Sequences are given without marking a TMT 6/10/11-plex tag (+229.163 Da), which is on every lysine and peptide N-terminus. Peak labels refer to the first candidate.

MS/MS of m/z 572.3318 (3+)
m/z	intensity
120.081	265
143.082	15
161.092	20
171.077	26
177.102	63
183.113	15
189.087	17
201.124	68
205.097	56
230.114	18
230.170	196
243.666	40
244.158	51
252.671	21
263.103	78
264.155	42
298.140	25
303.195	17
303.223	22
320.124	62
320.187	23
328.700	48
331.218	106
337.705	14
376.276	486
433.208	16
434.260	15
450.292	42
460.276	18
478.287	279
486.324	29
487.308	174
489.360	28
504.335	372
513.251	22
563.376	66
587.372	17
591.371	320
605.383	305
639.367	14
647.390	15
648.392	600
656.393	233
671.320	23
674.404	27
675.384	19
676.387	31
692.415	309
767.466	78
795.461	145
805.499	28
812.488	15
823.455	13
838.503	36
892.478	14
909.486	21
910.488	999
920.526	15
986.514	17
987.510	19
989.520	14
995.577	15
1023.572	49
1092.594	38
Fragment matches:
120.081 → imm F
161.092 → internal-ST-CO
171.077 → internal-ST-H2O
177.102 → internal-GF-CO
183.113 → internal-LS-H2O
189.087 → internal-ST
201.124 → internal-LS
205.097 → internal-GF
230.114 → internal-TQ
230.170 → intact tag
244.158 → y2-NH3^2
252.671 → y2^2
263.103 → internal-FD
303.195 → y3^2
303.223 → a1
320.124 → internal-GFD
331.218 → b1
337.705 → y4-H2O^2
376.276 → y1
433.208 → internal-LGFD
450.292 → a2
460.276 → b2-H2O
478.287 → b2
486.324 → y2-H2O
487.308 → y2-NH3
504.335 → y2
563.376 → a3
587.372 → y3-H2O
591.371 → b3
605.383 → y3
648.392 → b4
674.404 → y4-H2O
675.384 → y4-NH3
692.415 → y4
767.466 → a5
795.461 → b5
805.499 → y5
892.478 → b6-H2O
910.488 → b6
920.526 → y6
995.577 → a7
1023.572 → b7
1092.594 → b8-H2O
Sequence: TFLGFDLSTQK, near certain, 99%
Share of listed intensity explained: 89%
Cleavages seen: 10 of 10
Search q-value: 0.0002
Source protein: Xylulose kinase (Dmel\CG3534, Q9VEQ0)
Species: Drosophila melanogaster
Order taken from the database: none

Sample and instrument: Origin (species): Drosophila melanogaster. The proteins underwent trypsin digestion. Instrument: Orbitrap Fusion (fragmentation by HCD).